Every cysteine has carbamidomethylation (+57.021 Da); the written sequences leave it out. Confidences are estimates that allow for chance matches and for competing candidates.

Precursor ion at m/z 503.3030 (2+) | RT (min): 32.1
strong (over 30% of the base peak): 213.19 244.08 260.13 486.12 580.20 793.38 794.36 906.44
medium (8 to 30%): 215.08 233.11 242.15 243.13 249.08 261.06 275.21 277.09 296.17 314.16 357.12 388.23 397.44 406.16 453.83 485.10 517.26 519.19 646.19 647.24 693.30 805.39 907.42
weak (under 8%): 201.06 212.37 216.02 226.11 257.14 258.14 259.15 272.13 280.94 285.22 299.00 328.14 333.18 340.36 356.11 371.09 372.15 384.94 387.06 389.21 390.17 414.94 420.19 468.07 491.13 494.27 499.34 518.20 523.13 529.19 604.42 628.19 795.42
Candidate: VLFEELKK
Estimated confidence: high
Modified residues: none; Formula: C48H80N10O13; Calculated monoisotopic mass: 1004.5906 Da; Precursor mass error: +0.8 ppm; Explained intensity: 36%; Bond coverage: 6 of 7; Taxon: Bacillus subtilis
Annotation:
213.19: b2
257.14: y2-H2O
258.14: y2-NH3
275.21: y2
388.23: y3
397.44: y6²⁺
453.83: y7²⁺
494.27: parent-H2O²⁺
499.34: y4-H2O
517.26: y4
518.20: y4 M+1
646.19: y5
647.24: y5 M+1
793.38: y6
906.44: y7
907.42: y7 M+1

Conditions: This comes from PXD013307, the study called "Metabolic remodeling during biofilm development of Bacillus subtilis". The origin of the sample is Bacillus subtilis subsp. subtilis NCIB 3610 = ATCC 6051 = DSM 10. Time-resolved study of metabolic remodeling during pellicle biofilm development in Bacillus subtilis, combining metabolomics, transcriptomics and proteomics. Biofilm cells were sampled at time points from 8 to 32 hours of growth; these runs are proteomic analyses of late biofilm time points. Digested with trypsin. Precursors were fragmented using HCD. Low-resolution MS/MS; allow 0.5 m/z on fragment masses.